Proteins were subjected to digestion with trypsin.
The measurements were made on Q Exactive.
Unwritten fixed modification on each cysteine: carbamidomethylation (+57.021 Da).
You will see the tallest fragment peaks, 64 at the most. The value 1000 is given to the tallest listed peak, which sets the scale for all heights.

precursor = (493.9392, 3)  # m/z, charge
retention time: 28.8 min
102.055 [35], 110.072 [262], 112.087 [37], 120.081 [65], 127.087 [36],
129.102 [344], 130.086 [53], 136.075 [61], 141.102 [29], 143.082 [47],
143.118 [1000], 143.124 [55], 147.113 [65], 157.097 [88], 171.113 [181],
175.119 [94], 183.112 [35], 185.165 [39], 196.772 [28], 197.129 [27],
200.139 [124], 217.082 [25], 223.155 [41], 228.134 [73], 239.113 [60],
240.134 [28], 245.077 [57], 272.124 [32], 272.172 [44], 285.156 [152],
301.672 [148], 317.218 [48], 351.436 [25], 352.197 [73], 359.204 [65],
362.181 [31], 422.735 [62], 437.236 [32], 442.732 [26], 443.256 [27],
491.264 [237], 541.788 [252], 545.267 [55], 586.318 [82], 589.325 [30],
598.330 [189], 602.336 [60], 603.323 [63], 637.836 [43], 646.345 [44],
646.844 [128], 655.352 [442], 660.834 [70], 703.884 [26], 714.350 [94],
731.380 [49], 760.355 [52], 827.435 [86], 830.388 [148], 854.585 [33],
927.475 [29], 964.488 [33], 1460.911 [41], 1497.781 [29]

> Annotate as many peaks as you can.
175.119 y1, 359.204 y3, 602.336 y5, 301.672 y5²⁺, 731.380 y6, 422.735 y7²⁺, 491.264 y8²⁺, 541.788 y9²⁺, 598.330 y10²⁺, 655.352 y11²⁺, 437.236 y11³⁺, 171.113 b2, 285.156 b3, 714.350 y6-NH3, 827.435 y7-NH3, 964.488 y8-NH3, 589.325 y10-H2O²⁺, 646.345 y11-H2O²⁺, 646.844 y11-NH3²⁺, 143.118 a2, 200.139 IN-CO internal, 217.082 ES internal, 228.134 IN internal, 239.113 TH internal, 352.197 LTH internal, 102.055 imm E, 110.072 imm H, 112.087 imm R-NH3

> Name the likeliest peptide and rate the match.
GINLTHIESRPSR 99%
Likely also present: GVDEGPDGLK/2 at m/z 493.74, with 147.113 y1, 157.097 b2, 272.124 b3, 317.218 y3, 586.318 y6, 830.388 y8